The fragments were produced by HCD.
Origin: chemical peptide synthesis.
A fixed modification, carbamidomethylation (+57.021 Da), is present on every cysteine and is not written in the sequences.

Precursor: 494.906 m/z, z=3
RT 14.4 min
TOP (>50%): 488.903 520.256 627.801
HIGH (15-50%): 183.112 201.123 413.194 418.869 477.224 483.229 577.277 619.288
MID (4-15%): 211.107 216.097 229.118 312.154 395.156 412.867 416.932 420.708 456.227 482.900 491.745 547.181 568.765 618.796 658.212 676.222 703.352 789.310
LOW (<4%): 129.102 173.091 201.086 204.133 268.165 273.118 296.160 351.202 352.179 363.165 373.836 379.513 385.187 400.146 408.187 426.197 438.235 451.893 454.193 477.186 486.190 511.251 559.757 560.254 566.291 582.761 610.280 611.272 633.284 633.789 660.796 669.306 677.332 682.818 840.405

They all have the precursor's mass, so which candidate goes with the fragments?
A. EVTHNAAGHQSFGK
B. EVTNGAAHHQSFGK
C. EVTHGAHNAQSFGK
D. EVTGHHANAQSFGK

EVTNGAAHHQSFGK, candidate B. Looking at matched b and y ions, we get 10 for A, 15 for B, 8 for C and 8 for D.

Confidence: very strong
Peaks accounted for: 627.801 -> y12^2, 520.256 -> y10^2, 488.903 -> p-H2O^3, 577.277 -> y11^2, 201.123 -> a2, 418.869 -> y12^3, 619.288 -> y12-NH3^2, 568.765 -> y11-NH3^2, 456.227 -> y8^2, 312.154 -> b3-H2O, 211.107 -> b2-H2O, 229.118 -> b2, 491.745 -> y9^2, 420.708 -> y7^2, 703.352 -> y6, 216.097 -> int TN, 618.796 -> y12-H2O^2, 677.332 -> y13^2, 352.179 -> y6^2, 363.165 -> int QSF, 840.405 -> y7, 566.291 -> y5, 438.235 -> y4, 204.133 -> y2, 451.893 -> y13^3, 511.251 -> y10-H2O^2, 351.202 -> y3, 129.102 -> y1-H2O, 273.118 -> int TNG, 385.187 -> y11^3, 426.197 -> b4-H2O